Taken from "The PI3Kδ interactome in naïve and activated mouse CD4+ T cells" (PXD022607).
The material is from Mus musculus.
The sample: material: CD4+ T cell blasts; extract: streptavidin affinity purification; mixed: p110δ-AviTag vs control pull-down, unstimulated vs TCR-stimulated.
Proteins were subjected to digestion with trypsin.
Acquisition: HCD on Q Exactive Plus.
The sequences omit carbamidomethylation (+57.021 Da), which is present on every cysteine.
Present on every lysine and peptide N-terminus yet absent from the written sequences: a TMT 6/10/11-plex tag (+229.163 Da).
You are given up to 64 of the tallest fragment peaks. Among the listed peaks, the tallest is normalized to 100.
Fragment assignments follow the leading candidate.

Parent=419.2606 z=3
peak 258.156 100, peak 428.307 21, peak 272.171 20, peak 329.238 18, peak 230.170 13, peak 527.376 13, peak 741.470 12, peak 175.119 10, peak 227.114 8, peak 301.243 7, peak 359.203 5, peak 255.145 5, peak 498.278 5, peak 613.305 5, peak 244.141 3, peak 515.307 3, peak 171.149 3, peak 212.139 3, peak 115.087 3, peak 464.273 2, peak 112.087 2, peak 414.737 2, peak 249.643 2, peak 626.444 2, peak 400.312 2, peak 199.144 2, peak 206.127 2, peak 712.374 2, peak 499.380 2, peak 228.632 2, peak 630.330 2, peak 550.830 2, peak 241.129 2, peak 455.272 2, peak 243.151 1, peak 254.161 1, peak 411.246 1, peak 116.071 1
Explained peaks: 175.12 is y(1) +R, 272.17 is y(2) +P, 515.31 is y(4) +SR, 258.16 is y(4)^2, 630.33 is y(5) +D, 414.74 is y(7)^2 +VV, 464.27 is y(8)^2 +V, 329.24 is b(1) +V, 428.31 is b(2) +V, 527.38 is b(3) +V, 626.44 is b(4) +V, 741.47 is b(5) +D, 254.16 is y(2)-H2O, 255.15 is y(2)-NH3, 411.25 is y(3)-NH3, 206.13 is y(3)-NH3^2, 498.28 is y(4)-NH3, 249.64 is y(4)-NH3^2, 613.31 is y(5)-NH3, 712.37 is y(6)-NH3, 301.24 is a(1), 400.31 is a(2), 499.38 is a(3), 171.15 is int. VV-CO, 199.14 is int. VV, 244.14 is int. SR, 112.09 is R-NH3 immonium, 230.17 is tag ion
Match: VVVVDSRPR
P(correct): 0.99
Molecular formula: C52[13C]4H99N16[15N]O15
Calculated monoisotopic mass: 1254.7611 Da
Precursor mass error: -0.9 ppm
Share of listed intensity explained: 90%
Source protein: Translation initiation factor eIF2B subunit delta (Eif2b4, Q61749)
Protein's organism: Mus musculus
Precursor neutral mass: 1254.760 Da
Order taken from the database: S6-R7